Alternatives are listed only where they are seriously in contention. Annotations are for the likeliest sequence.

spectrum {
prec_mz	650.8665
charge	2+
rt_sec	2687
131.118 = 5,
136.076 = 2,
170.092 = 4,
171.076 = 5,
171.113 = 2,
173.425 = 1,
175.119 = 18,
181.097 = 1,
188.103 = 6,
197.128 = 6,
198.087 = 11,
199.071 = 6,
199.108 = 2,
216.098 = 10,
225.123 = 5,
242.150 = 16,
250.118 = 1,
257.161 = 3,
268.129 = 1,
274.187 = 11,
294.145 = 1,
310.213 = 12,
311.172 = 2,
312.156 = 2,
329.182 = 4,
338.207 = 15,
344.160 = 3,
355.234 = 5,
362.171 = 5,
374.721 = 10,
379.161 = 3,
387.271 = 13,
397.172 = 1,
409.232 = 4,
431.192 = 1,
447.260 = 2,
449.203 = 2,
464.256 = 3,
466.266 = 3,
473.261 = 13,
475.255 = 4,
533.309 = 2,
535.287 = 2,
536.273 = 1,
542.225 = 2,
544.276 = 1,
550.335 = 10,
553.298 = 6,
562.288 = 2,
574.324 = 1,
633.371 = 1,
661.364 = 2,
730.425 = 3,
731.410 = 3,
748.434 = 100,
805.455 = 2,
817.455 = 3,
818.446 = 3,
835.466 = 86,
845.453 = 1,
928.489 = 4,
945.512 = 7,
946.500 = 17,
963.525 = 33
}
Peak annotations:
m/z 175.119: y1+ +R
m/z 274.187: y2+ +V
m/z 387.271: y3+ +I
m/z 550.335: y4+ +Y
m/z 748.434: y6+ +PT
m/z 374.721: y6++
m/z 835.466: y7+ +S
m/z 963.525: y8+ +Q
m/z 225.123: b2+ +(pyro)-QL
m/z 338.207: b3+ +I
m/z 466.266: b4+ +Q
m/z 553.298: b5+ +S
m/z 257.161: y2-NH3+
m/z 533.309: y4-NH3+
m/z 633.371: y5-H2O+
m/z 730.425: y6-H2O+
m/z 731.410: y6-NH3+
m/z 817.455: y7-H2O+
m/z 818.446: y7-NH3+
m/z 409.232: y7-H2O++
m/z 945.512: y8-H2O+
m/z 946.500: y8-NH3+
m/z 473.261: y8-H2O++
m/z 535.287: b5-H2O+
m/z 536.273: b5-NH3+
m/z 197.128: a2+
m/z 310.213: a3+
m/z 171.113: internal PT-CO
m/z 181.097: internal PT-H2O
m/z 188.103: internal QS-CO
m/z 198.087: internal QS-H2O
m/z 199.108: internal PT
m/z 216.098: internal QS
m/z 242.150: internal IQ
m/z 311.172: internal IQS-H2O
m/z 329.182: internal IQS
m/z 344.160: internal PTY-H2O
m/z 355.234: internal LIQ
m/z 362.171: internal PTY
m/z 449.203: internal SPTY
m/z 475.255: internal PTYI
m/z 574.324: internal PTYIV
m/z 136.076: immonium Y
Sequences that fit:
1) (pyro)-QLIQSPTYIVR (confidence 99%)
Modified residues: cyclisation to pyroglutamate on the N-terminus
Backbone bonds with an ion: 8 of 10
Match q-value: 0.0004
Observed mass: 1299.718 Da
Order not shown by the fragments: Q1-L2, P6-T7

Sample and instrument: Digestion was done with trypsin. Spectra from Orbitrap Fusion, fragmentation method HCD.